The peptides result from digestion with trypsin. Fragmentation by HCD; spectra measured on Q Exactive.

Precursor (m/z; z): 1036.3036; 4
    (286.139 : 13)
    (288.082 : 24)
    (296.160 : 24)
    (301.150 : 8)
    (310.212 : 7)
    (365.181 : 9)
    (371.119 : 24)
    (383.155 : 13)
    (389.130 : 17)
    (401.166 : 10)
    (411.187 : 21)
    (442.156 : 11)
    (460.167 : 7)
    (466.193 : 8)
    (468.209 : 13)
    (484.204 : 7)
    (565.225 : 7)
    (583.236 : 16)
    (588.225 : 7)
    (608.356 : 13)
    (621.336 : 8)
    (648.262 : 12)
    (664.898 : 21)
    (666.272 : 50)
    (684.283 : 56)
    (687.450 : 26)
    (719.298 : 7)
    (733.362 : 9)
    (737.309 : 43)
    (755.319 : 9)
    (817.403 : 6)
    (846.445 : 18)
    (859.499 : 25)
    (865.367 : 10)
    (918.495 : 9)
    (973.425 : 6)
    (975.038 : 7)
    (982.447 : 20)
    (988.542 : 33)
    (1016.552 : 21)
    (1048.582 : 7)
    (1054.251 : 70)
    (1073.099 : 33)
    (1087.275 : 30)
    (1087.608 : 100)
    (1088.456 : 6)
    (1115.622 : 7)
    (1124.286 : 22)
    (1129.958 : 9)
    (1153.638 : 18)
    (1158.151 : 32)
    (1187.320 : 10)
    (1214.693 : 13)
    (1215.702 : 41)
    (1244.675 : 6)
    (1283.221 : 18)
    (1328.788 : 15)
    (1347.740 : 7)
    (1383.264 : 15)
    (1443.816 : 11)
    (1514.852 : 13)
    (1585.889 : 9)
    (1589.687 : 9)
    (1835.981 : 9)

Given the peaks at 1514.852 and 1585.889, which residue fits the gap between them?
Delta = 71.037; match: alanine (A) (residue mass 71.037).

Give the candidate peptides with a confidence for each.
1. (-17.03)-QAIDGDTAQVGPQIAEHLGLPVISYAADIKVEGDSVVVKR (confidence 99%)

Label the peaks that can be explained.
m/z 687.450: y6
m/z 859.499: y8
m/z 988.542: y9
m/z 1087.608: y10
m/z 1215.702: y11
m/z 608.356: y11 2+
m/z 1328.788: y12
m/z 664.898: y12 2+
m/z 1443.816: y13
m/z 1514.852: y14
m/z 1585.889: y15
m/z 1835.981: y17
m/z 918.495: y17 2+
m/z 975.038: y18 2+
m/z 1073.099: y20 2+
m/z 1158.151: y22 2+
m/z 1214.693: y23 2+
m/z 1283.221: y24 2+
m/z 1347.740: y25 2+
m/z 1383.264: y26 2+
m/z 1054.251: y30 3+
m/z 1087.275: y31 3+
m/z 1129.958: y32 3+
m/z 1153.638: y33 3+
m/z 1187.320: y34 3+
m/z 1244.675: y36 3+
m/z 296.160: b3
m/z 411.187: b4
m/z 468.209: b5
m/z 583.236: b6
m/z 684.283: b7
m/z 755.319: b8
m/z 982.447: b10
m/z 565.225: b6-H2O
m/z 666.272: b7-H2O
m/z 737.309: b8-H2O
m/z 865.367: b9-H2O
m/z 286.139: internal IDG
m/z 288.082: internal DGD
m/z 301.150: internal TAQ
m/z 310.212: internal LPV
m/z 389.130: internal DGDT
m/z 401.166: internal IDGD

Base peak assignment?
m/z 1087.608 represents y10, namely the last 10 residues (VEGDSVVVKR), charge 1+.

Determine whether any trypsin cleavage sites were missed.
The peptide has 2, after K30 and K39.